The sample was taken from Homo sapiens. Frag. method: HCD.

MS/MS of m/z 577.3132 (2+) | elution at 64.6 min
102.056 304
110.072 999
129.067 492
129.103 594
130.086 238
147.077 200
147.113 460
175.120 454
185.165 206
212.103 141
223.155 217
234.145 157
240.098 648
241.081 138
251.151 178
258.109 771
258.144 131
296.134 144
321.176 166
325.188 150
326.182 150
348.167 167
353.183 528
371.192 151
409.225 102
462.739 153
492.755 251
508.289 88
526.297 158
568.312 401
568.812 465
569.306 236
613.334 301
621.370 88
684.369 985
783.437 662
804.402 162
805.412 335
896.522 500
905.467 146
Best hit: Q(deam)QLVASHLEK (60%); alternatively QQ(deam)LVASHLEK (40%)
Too few site-determining ions to place the modification firmly.
Peak labels under the best match: [(110.07, "immonium H"), (684.37, "y6+"), (258.11, "b2+"), (783.44, "y7+"), (240.10, "b2-H2O+"), (129.10, "y1-H2O+"), (353.18, "b3-H2O+"), (896.52, "y8+"), (568.81, "precursor-H2O++ M+1"), (147.11, "y1+"), (568.31, "precursor-H2O++"), (102.06, "a1+"), (613.33, "y5+"), (130.09, "y1-NH3+"), (223.16, "internal HL-CO"), (251.15, "internal HL"), (526.30, "y4+"), (371.19, "b3+"), (296.13, "internal ASH"), (241.08, "b2-NH3+"), (258.14, "y2-H2O+"), (508.29, "y4-H2O+")]